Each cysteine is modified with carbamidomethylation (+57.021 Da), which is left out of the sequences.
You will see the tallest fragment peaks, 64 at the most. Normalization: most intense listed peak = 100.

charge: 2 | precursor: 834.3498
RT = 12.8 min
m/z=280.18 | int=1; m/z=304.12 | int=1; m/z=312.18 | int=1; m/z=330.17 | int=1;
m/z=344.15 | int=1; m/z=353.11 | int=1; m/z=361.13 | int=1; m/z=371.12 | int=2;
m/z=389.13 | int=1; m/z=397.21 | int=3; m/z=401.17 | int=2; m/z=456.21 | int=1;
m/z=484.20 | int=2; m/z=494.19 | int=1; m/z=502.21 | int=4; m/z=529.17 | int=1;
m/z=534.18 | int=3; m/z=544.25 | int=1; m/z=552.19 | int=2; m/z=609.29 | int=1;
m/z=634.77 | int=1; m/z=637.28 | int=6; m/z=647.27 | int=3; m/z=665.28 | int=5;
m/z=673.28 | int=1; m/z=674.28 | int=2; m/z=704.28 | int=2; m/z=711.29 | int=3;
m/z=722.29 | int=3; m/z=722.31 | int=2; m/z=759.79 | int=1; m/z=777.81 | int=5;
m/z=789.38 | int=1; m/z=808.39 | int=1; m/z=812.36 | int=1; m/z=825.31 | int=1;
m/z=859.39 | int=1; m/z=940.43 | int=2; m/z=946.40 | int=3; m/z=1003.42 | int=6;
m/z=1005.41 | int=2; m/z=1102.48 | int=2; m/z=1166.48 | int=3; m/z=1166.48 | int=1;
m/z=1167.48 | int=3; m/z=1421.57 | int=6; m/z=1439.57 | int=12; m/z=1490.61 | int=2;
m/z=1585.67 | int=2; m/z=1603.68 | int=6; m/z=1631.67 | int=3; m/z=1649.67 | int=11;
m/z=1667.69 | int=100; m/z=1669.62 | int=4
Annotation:
* 397.21 = y3 +SYK
* 544.25 = y4 +M(+15.99)
* 673.28 = y5 +E
* 946.40 = y7 +IC
* 1003.42 = y8 +G
* 1166.48 = y9 +Y
* 1439.57 = y12 +N(+0.98)GT
* 777.81 = y13²⁺ +D
* 344.15 = b3 +IDN(+0.98)
* 401.17 = b4 +G
* 502.21 = b5 +T
* 665.28 = b6 +Y
* 722.29 = b7 +G
* 609.29 = y5-CH4SO
* 1102.48 = y9-CH4SO
* 1421.57 = y12-H2O
* 711.29 = y12-H2O²⁺
* 1490.61 = y13-CH4SO
* 484.20 = b5-H2O
* 647.27 = b6-H2O
* 704.28 = b7-H2O
* 637.28 = a6
* 1667.69 = parent
* 389.13 = int(DN(+0.98)GT)
Peptide call: IDN(+0.98)GTYGICEM(+15.99)SYK
P(correct): 98%
Alternative assignments: none close
Modifications: deamidation on N3 and oxidation on M11
Calculated mass: 1666.6855 Da
Precursor error: -0.3 ppm
Matched intensity: 73%
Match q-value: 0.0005
Protein match: Transcriptional regulator, TraR/DksA family (Amuc_0096, B2ULP7)
Protein positions: 135-148
Protein's organism: Akkermansia muciniphila
Measured neutral mass: 1666.685 Da
Order not fixed by the main ion series: I8-C9, S12-K14

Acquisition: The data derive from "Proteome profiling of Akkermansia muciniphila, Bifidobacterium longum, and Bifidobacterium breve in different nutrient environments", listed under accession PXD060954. The biological source of the sample is Akkermansia muciniphila ATCC BAA-835. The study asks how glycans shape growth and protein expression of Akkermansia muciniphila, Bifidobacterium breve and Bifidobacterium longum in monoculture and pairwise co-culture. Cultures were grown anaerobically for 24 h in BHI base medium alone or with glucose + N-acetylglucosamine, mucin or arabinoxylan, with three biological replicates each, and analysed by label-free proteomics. Sample details: strain: ATCC BAA-835; treatment: monoculture; medium: BHI base medium; material: cell pellet; time: 24 h. The proteins were cleaved with trypsin. Mass spectrometer: timsTOF Pro.